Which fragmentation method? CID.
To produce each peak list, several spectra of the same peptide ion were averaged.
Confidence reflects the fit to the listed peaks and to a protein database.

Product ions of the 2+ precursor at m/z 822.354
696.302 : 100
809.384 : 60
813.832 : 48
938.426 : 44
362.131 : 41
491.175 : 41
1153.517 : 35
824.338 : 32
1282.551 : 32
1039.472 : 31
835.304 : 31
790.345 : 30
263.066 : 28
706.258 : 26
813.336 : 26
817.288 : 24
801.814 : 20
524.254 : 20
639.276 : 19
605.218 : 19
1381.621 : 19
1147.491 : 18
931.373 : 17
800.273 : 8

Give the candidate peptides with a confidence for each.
{"DM(+15.99)VENTEIGDWYR": "99%"}

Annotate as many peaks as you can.
b_2 (263.066), b_3 (362.131), b_4 (491.175), y_3 (524.254), b_5 (605.218), y_4 (639.276), y_5 (696.302), b_6 (706.258), p-CH4SO²⁺ (790.345), y_6 (809.384), p-H2O²⁺ (813.336), p-NH3²⁺ (813.832), b_7-H2O (817.288), b_7 (835.304), y_7 (938.426), y_8 (1039.472), y_9 (1153.517), y_10 (1282.551), y_11 (1381.621)

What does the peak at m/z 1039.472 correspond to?
The ion observed at m/z 1039.472 is y_8. It represents the last 8 residues (TEIGDWYR), charge 1+.

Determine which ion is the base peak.
The peak at m/z 696.302 belongs to y_5, i.e. the last 5 residues (GDWYR), charge 1+.

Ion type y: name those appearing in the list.
y3, y4, y5, y6, y7, y8, y9, y10 and y11.